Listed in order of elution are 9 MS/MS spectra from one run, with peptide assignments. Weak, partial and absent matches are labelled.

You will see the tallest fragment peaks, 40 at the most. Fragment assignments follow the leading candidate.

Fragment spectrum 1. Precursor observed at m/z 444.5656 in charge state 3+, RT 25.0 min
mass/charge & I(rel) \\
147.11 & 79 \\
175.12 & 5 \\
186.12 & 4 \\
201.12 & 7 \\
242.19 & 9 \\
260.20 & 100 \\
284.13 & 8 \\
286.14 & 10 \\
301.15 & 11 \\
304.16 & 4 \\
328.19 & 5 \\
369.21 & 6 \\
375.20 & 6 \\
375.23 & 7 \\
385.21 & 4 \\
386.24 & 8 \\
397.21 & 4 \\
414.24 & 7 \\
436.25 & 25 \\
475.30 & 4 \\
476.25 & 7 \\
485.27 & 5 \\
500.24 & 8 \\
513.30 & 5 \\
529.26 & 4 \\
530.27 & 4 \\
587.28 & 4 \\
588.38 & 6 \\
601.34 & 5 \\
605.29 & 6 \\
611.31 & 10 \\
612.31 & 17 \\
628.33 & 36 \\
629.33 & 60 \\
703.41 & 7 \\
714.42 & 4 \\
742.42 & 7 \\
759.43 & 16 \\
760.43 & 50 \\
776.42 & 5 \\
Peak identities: no assignments
Suggested sequence: no confident match
Several fragments fit a peptide of similar m/z: KGDIVDIK (2+), giving 147.11 -> y1 | 186.12 -> b2 | 260.20 -> y2 | 301.15 -> b3 | 375.23 -> y3 | 414.24 -> b4 | 513.30 -> b5 | 628.33 -> b6 | 759.43 -> y7

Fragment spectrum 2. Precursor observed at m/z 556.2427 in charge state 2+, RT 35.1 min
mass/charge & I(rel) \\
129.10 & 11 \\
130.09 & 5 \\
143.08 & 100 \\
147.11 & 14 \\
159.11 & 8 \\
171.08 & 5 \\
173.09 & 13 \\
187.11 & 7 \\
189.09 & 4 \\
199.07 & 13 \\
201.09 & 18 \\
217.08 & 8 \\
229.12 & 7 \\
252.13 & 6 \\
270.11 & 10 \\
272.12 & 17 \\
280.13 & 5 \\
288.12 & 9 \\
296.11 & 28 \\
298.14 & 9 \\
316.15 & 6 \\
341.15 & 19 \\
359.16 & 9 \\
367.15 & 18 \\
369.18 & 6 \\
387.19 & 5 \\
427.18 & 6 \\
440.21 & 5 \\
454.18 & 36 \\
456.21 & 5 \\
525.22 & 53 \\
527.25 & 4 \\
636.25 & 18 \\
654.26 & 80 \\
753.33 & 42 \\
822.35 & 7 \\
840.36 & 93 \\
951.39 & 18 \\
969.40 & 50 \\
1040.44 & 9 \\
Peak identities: 147.11 -> y1 +K | 296.11 -> y2 +C[+45.9877] | 367.15 -> y3 +A | 454.18 -> y4 +S | 525.22 -> y5 +A | 654.26 -> y6 +E | 753.33 -> y7 +V | 840.36 -> y8 +S | 969.40 -> y9 +E | 1040.44 -> y10 +A | 143.08 -> b2 +AA | 272.12 -> b3 +E | 359.16 -> b4 +S | 129.10 -> y1-H2O | 130.09 -> y1-NH3 | 636.25 -> y6-H2O | 822.35 -> y8-H2O | 951.39 -> y9-H2O | 341.15 -> b4-H2O | 440.21 -> b5-H2O | 159.11 -> int SV-CO | 173.09 -> int AE-CO | 187.11 -> int SV | 189.09 -> int ES-CO | 199.07 -> int ES-H2O | 201.09 -> int AE | 217.08 -> int ES | 229.12 -> int VE | 270.11 -> int AES-H2O | 288.12 -> int AES | 298.14 -> int ESV-H2O | 316.15 -> int ESV | 387.19 -> int AESV
Suggested sequence: AAESVEASAC[+45.9877]K
How sure: very likely

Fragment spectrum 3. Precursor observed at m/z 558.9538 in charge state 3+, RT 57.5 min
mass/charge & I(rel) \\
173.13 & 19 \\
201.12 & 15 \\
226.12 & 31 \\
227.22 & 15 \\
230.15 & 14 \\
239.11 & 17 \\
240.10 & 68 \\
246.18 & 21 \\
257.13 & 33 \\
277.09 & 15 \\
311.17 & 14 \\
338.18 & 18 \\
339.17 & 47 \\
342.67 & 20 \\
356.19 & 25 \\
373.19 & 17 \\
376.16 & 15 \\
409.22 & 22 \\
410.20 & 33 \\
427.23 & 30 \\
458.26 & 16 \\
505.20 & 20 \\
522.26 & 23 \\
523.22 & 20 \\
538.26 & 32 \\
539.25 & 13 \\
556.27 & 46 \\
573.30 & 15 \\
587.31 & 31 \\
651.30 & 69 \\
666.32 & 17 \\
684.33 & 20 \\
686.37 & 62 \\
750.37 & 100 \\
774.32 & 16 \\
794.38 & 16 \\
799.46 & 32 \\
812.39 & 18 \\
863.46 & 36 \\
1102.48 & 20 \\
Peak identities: 246.18 -> y2 +VK | 522.26 -> y4 +M[Oxidation]E | 651.30 -> y5 +E | 750.37 -> y6 +V | 863.46 -> y7 +L | 257.13 -> b2 +QQ | 356.19 -> b3 +V | 427.23 -> b4 +A | 556.27 -> b5 +E | 684.33 -> b6 +Q | 812.39 -> b7 +Q | 458.26 -> y4-CH4SO | 587.31 -> y5-CH4SO | 686.37 -> y6-CH4SO | 799.46 -> y7-CH4SO | 239.11 -> b2-H2O | 240.10 -> b2-NH3 | 338.18 -> b3-H2O | 339.17 -> b3-NH3 | 409.22 -> b4-H2O | 410.20 -> b4-NH3 | 538.26 -> b5-H2O | 539.25 -> b5-NH3 | 666.32 -> b6-H2O | 794.38 -> b7-H2O | 277.09 -> int EM[Oxidation] | 376.16 -> int VEM[Oxidation] | 505.20 -> int VEM[Oxidation]E
Suggested sequence: QQVAEQQLVEM[Oxidation]EVK
How sure: near certain
Elemental formula: C70H119N19O26S; Mass error: +6.0 ppm; Order not fixed by the main ion series: M11-E12, V13-K14

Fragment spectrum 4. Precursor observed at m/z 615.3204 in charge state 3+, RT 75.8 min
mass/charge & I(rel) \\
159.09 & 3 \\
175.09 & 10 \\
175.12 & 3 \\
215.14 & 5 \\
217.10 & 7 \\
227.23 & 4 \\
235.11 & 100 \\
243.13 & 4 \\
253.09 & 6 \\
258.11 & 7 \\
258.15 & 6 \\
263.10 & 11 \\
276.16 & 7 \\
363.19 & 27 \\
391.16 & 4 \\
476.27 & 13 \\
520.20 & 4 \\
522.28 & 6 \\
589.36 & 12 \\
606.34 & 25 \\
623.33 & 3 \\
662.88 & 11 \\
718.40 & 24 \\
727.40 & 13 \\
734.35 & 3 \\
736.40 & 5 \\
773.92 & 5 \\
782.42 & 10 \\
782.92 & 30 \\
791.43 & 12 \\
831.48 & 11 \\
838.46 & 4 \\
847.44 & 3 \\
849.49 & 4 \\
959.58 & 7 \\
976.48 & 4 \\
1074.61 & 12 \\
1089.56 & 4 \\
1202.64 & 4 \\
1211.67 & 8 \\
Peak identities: 276.16 -> y2 +EK | 363.19 -> y3 +S | 476.27 -> y4 +I | 589.36 -> y5 +I | 718.40 -> y6 +E | 831.48 -> y7 +L | 959.58 -> y8 +K | 1074.61 -> y9 +D | 1211.67 -> y10 +H | 606.34 -> y10 2+ | 662.88 -> y11 2+ +I | 727.40 -> y12 2+ +E | 791.43 -> y13 2+ +Q | 263.10 -> b2 +DF | 391.16 -> b3 +Q | 520.20 -> b4 +E | 258.15 -> y2-H2O | 782.42 -> y13-H2O 2+ | 782.92 -> y13-NH3 2+ | 235.11 -> a2 | 215.14 -> int EI-CO | 243.13 -> int EI | 253.09 -> int HD | 258.11 -> int QE
Suggested sequence: DFQEIHDKLEIISEK
How sure: near certain
Elemental formula: C82H130N20O28; Mass error: +1.6 ppm; Order not fixed by the main ion series: D1-F2, E14-K15

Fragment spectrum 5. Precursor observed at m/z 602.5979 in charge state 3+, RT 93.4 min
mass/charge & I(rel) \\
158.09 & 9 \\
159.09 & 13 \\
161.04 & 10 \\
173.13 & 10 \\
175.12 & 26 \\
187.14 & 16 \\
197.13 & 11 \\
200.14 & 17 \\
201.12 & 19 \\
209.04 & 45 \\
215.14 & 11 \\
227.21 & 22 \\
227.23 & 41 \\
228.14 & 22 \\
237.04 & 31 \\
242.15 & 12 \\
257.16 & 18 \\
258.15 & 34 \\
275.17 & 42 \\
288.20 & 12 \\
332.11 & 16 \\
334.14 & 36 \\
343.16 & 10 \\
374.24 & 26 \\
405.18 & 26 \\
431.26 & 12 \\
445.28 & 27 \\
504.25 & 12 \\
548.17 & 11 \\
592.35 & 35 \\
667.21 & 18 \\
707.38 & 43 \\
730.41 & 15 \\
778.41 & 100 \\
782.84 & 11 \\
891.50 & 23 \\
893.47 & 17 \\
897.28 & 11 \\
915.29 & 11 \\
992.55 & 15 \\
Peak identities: 275.17 -> y2 +QK | 374.24 -> y3 +V | 445.28 -> y4 +A | 592.35 -> y5 +F | 707.38 -> y6 +D | 778.41 -> y7 +A | 891.50 -> y8 +L | 992.55 -> y9 +T | 237.04 -> b2 +C[+45.9877]S | 667.21 -> b6 | 915.29 -> b8 +M[+15.9949]T | 257.16 -> y2-H2O | 258.15 -> y2-NH3 | 332.11 -> b3-H2O | 897.28 -> b8-H2O | 209.04 -> a2 | 173.13 -> int SL-CO | 187.14 -> int TL-CO | 197.13 -> int TL-H2O | 200.14 -> int VQ-CO | 201.12 -> int SL | 215.14 -> int TL | 228.14 -> int VQ | 334.14 -> int ADF | 405.18 -> int ADFA
Suggested sequence: C[+45.9877]SLDSDM[+15.9949]TLADFAVQK
How sure: very likely

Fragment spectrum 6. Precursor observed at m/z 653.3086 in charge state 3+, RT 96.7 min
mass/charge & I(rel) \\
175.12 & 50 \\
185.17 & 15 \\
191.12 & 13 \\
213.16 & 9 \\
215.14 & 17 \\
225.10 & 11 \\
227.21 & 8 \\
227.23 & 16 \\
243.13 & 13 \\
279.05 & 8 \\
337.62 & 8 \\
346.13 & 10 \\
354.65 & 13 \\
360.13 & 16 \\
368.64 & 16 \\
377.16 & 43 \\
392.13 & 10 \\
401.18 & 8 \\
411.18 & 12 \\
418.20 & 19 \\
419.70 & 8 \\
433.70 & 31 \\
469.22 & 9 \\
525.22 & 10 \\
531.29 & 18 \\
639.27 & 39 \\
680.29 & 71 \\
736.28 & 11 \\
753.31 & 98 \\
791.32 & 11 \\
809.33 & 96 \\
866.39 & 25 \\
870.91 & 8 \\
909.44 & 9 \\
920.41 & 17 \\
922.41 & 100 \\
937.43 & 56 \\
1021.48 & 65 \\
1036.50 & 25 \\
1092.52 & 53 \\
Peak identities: 175.12 -> y1 +R | 418.20 -> y3 +QD | 531.29 -> y4 +L | 680.29 -> y5 +C[+45.9877] | 809.33 -> y6 +E | 922.41 -> y7 +L | 1021.48 -> y8 +V | 1092.52 -> y9 +A | 225.10 -> b2 +HS | 525.22 -> b4 +WN | 639.27 -> b5 +N | 753.31 -> b6 +N | 377.16 -> b6 2+ | 866.39 -> b7 +L | 433.70 -> b7 2+ | 937.43 -> b8 +A | 469.22 -> b8 2+ | 1036.50 -> b9 +V | 401.18 -> y3-NH3 | 791.32 -> y6-H2O | 736.28 -> b6-NH3 | 368.64 -> b6-NH3 2+ | 920.41 -> b8-NH3 | 185.17 -> int VL-CO | 213.16 -> int VL | 215.14 -> int LE-CO | 243.13 -> int LE | 279.05 -> int EC[+45.9877] | 392.13 -> int LEC[+45.9877]
Suggested sequence: HSWNNNLAVLEC[+45.9877]LQDR
How sure: very likely

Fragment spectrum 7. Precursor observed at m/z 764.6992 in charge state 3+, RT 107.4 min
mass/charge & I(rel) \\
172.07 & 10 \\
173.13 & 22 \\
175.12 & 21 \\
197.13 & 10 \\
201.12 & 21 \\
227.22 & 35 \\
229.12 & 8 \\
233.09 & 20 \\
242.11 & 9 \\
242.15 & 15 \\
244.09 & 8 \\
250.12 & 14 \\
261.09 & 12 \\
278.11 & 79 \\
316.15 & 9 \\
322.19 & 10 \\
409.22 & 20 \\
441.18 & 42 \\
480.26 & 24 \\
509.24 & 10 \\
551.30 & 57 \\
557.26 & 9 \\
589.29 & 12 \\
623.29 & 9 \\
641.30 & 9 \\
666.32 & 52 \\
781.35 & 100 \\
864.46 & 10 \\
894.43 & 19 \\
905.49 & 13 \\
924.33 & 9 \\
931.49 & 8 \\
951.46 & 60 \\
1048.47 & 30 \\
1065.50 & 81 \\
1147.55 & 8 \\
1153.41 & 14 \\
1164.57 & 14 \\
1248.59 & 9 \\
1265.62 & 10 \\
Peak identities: 175.12 -> y1 +R | 322.19 -> y2 +F | 409.22 -> y3 +S | 480.26 -> y4 +A | 551.30 -> y5 +A | 666.32 -> y6 +D | 781.35 -> y7 +D | 894.43 -> y8 +L | 951.46 -> y9 +G | 1065.50 -> y10 +N | 1164.57 -> y11 +V | 1265.62 -> y12 +T | 278.11 -> b2 +YN | 441.18 -> b3 +Y | 641.30 -> b5 +LS | 1048.47 -> y10-NH3 | 1147.55 -> y11-NH3 | 1248.59 -> y12-NH3 | 261.09 -> b2-NH3 | 623.29 -> b5-H2O | 250.12 -> a2 | 172.07 -> int NG | 173.13 -> int LS-CO | 201.12 -> int LS | 229.12 -> int LD | 316.15 -> int SLD
Suggested sequence: YNYLSLDSATVNGLDDAASFR
How sure: near certain
Elemental formula: C100H150N26O36; Mass error: +2.3 ppm; Order not fixed by the main ion series: Y1-N2, L4-S5, L6-A9

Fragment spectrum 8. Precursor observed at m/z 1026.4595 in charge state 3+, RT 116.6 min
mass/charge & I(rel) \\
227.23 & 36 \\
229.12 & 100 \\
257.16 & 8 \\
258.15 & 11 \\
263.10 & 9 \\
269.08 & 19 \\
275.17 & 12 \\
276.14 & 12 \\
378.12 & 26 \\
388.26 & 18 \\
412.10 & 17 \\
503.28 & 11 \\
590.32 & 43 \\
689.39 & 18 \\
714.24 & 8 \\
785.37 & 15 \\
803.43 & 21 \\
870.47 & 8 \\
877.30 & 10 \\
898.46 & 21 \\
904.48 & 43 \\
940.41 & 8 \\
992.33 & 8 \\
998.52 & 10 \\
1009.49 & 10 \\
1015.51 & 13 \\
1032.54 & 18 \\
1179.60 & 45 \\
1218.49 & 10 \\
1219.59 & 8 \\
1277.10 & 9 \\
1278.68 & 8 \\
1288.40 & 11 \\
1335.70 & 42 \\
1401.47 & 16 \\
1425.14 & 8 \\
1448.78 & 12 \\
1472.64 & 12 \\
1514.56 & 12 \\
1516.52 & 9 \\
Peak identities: 275.17 -> y2 +QK | 388.26 -> y3 +L | 503.28 -> y4 +D | 590.32 -> y5 +S | 689.39 -> y6 +V | 803.43 -> y7 +N | 904.48 -> y8 +T | 1032.54 -> y9 +Q | 1179.60 -> y10 +F | 1278.68 -> y11 +V | 1335.70 -> y12 +G | 1448.78 -> y13 +I | 1219.59 -> y22 2+ | 1277.10 -> y23 2+ +D | 1425.14 -> y25 2+ +C[+45.9877]F | 229.12 -> b2 +VE | 378.12 -> b3 +C[+45.9877] | 1401.47 -> b12 | 257.16 -> y2-H2O | 258.15 -> y2-NH3 | 1015.51 -> y9-NH3 | 263.10 -> int FD | 276.14 -> int FQ | 412.10 -> int C[+45.9877]FD
Suggested sequence: VEC[+45.9877]FDYDSDGSHDLIGVFQTNVSDLQK
How sure: very likely

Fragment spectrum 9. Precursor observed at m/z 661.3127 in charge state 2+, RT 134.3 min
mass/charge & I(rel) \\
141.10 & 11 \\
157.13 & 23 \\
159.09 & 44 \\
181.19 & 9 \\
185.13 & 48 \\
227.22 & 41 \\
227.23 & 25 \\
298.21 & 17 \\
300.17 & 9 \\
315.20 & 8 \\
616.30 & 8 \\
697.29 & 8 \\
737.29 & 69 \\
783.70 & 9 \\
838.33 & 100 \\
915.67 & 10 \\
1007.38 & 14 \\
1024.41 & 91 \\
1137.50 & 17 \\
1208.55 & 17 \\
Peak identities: 737.29 -> y6 | 838.33 -> y7 +T | 1024.41 -> y8 +W | 1137.50 -> y9 +I | 185.13 -> b2 +IA | 298.21 -> b3 +I | 1007.38 -> y8-NH3 | 157.13 -> a2 | 300.17 -> int IW | 159.09 -> imm W
Suggested sequence: IAIWTGNC[+45.9877]QNR
How sure: very likely

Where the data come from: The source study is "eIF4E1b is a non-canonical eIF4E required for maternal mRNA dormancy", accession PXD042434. Species of origin: Danio rerio. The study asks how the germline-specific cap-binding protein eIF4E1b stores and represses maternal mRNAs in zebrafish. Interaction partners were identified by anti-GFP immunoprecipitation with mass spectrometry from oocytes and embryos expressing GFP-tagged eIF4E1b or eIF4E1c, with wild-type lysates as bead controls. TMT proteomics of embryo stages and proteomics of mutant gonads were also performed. Peptides were generated by digestion with trypsin. The peptide ions were fragmented by HCD.